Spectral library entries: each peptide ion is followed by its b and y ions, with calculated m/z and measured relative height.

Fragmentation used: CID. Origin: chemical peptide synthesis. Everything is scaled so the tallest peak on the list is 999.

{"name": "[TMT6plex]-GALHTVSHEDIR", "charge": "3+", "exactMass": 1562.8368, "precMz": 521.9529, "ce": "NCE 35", "Mz": [956.4796, 895.5199, 855.4319, 808.4879, 756.3635, 709.4194, 695.3698, 669.3315, 639.3335, 608.3718, 581.3143, 532.2725, 478.7434, 471.3128, 448.2636, 404.7476, 403.2299, 378.6854, 355.2133, 304.6895, 288.2030, 175.1190], "RelativeIntensity": [10, 10, 30, 30, 80, 10, 40, 50, 999, 40, 30, 10, 40, 50, 30, 20, 10, 20, 90, 30, 739, 30], "ann": ["y8", "b7", "y7", "b6", "y6", "b5", "b11^2+", "y5", "y11^2+", "b4", "b9^2+", "y4", "y8^2+", "b3", "b7^2+", "b6^2+", "y3", "y6^2+", "b5^2+", "b4^2+", "y2", "y1"]}

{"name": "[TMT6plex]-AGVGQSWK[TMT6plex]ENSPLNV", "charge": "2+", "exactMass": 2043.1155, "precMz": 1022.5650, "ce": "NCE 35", "Mz": [1743.9227, 1587.8329, 1515.8320, 1402.7528, 1401.7891, 1315.7208, 1272.7465, 1129.6415, 964.0255, 915.4886, 907.0041, 872.4650, 850.4620, 843.9543, 794.4200, 772.3835, 758.4196, 729.4092, 701.3982, 643.3409, 642.3773, 636.8769, 529.2980, 514.3187, 457.2972, 358.2288, 301.2073], "RelativeIntensity": [50, 50, 200, 175, 125, 50, 75, 75, 50, 100, 175, 150, 75, 25, 25, 25, 999, 75, 375, 50, 100, 75, 75, 50, 100, 50, 50], "ann": ["y14", "y12", "b10", "y10", "b9", "y9", "b8", "y8", "b14^2+", "b7", "b13^2+", "y14^2+", "b12^2+", "y13^2+", "y12^2+", "y7", "b10^2+", "b6", "b9^2+", "y6", "b5", "b8^2+", "y5", "b4", "b3", "b2", "b1"]}

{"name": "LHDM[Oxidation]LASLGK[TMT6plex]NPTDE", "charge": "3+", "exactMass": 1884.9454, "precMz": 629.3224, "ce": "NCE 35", "Mz": [1102.5941, 989.5101, 954.4713, 932.4886, 897.4499, 869.9534, 818.4085, 812.4399, 784.3658, 761.9161, 713.3897, 697.3338, 687.3773, 656.3682, 595.3167, 575.2308, 551.8007, 513.2126, 495.2587, 477.7393, 466.7480, 461.1878, 449.2286, 392.6866, 364.1351, 349.1705, 313.6520, 263.0874, 251.1503], "RelativeIntensity": [30, 100, 20, 20, 110, 140, 20, 250, 160, 50, 999, 200, 40, 430, 440, 250, 310, 30, 190, 60, 20, 340, 40, 10, 20, 10, 40, 60, 10], "ann": ["y8", "y7", "b9", "y6", "b8", "b14^2+", "y13^2+", "b13^2+", "b7", "b12^2+", "b11^2+", "b6", "y11^2+", "b10^2+", "y9^2+", "y5", "y8^2+", "b4", "y7^2+", "b9^2+", "y6^2+", "y4", "b8^2+", "b7^2+", "y3", "b6^2+", "b5^2+", "y2", "b2"]}

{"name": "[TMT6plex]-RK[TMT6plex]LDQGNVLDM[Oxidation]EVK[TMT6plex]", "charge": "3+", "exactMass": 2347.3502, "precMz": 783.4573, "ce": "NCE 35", "Mz": [1377.7245, 987.0482, 937.5139, 799.4749, 751.4221, 741.9615, 685.4194, 635.8853, 486.3238, 475.3441, 376.2757], "RelativeIntensity": [125, 62, 125, 687, 687, 187, 62, 125, 999, 62, 125], "ann": ["y10", "b13^2+", "b12^2+", "b10^2+", "y4", "b9^2+", "b8^2+", "b7^2+", "b4^2+", "y2", "y1"]}

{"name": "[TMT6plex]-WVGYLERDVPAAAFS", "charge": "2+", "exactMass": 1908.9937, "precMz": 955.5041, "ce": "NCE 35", "Mz": [1657.8900, 1586.8528, 1515.8157, 1494.7587, 1395.6903, 1347.7258, 1338.6688, 1248.6575, 1175.6055, 1133.6305, 1062.5215, 977.5294, 933.4789, 902.9828, 848.4868, 829.4486, 793.9301, 758.4115, 735.4027, 722.8929, 674.3666, 662.3508, 624.8323, 572.3394, 567.3189, 563.2824, 515.3179, 416.2495], "RelativeIntensity": [20, 20, 10, 110, 150, 160, 30, 220, 40, 10, 30, 90, 90, 629, 80, 999, 320, 290, 90, 90, 110, 60, 190, 50, 20, 70, 90, 140], "ann": ["b13", "b12", "b11", "y14", "y13", "b9", "y12", "b8", "y11", "b7", "y10", "b6", "y9", "b14^2+", "b5", "b13^2+", "b12^2+", "b11^2+", "b4", "b10^2+", "b9^2+", "y7", "b8^2+", "b3", "b7^2+", "y6", "b2", "b1"]}

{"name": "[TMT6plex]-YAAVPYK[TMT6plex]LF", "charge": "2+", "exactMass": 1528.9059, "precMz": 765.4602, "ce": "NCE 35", "Mz": [1137.6869, 1066.6498, 995.6127, 896.5443, 894.4922, 799.4915, 731.4290, 682.9208, 636.4282, 634.3762, 626.3787, 535.3077, 464.2707, 393.2336], "RelativeIntensity": [105, 105, 123, 999, 18, 35, 88, 754, 245, 999, 683, 806, 298, 263], "ann": ["y8", "y7", "y6", "y5", "b6", "y4", "b5", "b8^2+", "y3", "b4", "b7^2+", "b3", "b2", "b1"]}

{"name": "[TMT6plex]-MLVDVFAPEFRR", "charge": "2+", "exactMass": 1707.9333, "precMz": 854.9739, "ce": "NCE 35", "Mz": [1534.8290, 1378.7278, 1348.7372, 1235.6531, 1231.6594, 1136.5847, 1102.6168, 1021.5578, 1005.5640, 934.5269, 922.4894, 787.4586, 775.4210, 767.9181, 704.3839, 688.3901, 674.8723, 618.3302, 607.3311, 573.3632, 511.2825, 478.2885, 474.2948, 461.7483, 361.2107], "RelativeIntensity": [240, 20, 20, 20, 100, 50, 10, 500, 240, 150, 50, 140, 70, 230, 70, 999, 10, 10, 20, 120, 40, 70, 120, 20, 90], "ann": ["b11", "b10", "y11", "y10", "b9", "y9", "b8", "y8", "b7", "b6", "y7", "b5", "y6", "b11^2+", "y5", "b4", "y11^2+", "y10^2+", "y4", "b3", "y8^2+", "y3", "b2", "y7^2+", "b1"]}

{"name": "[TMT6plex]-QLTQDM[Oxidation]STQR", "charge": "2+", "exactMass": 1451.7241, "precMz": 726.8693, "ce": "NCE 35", "Mz": [1278.6198, 1150.5612, 1095.5099, 1049.5134, 982.4258, 962.4814, 881.3782, 815.4460, 753.3196, 700.4191, 638.2927, 572.3605, 491.2572, 471.3128, 404.2252, 358.2288, 303.1775], "RelativeIntensity": [60, 180, 170, 30, 110, 50, 30, 999, 40, 80, 549, 80, 30, 90, 30, 150, 280], "ann": ["b9", "b8", "y9", "b7", "y8", "b6", "y7", "b5", "y6", "b4", "y5", "b3", "y4", "b2", "y3", "b1", "y2"]}

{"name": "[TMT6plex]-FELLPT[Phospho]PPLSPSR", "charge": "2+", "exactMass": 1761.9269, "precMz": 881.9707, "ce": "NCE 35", "Mz": [1386.7029, 1257.6603, 1144.5762, 1031.4922, 1010.5161, 934.4394, 829.5021, 753.4254, 732.4493, 693.8550, 656.3726, 619.3653, 506.2812, 446.2358, 377.2386, 359.2037], "RelativeIntensity": [20, 10, 10, 70, 10, 40, 20, 999, 270, 30, 10, 80, 50, 10, 20, 10], "ann": ["y12", "y11", "y10", "y9", "b6", "y8", "b5", "y7", "b4", "y12^2+", "y6", "b3", "b2", "y4", "b1", "y3"]}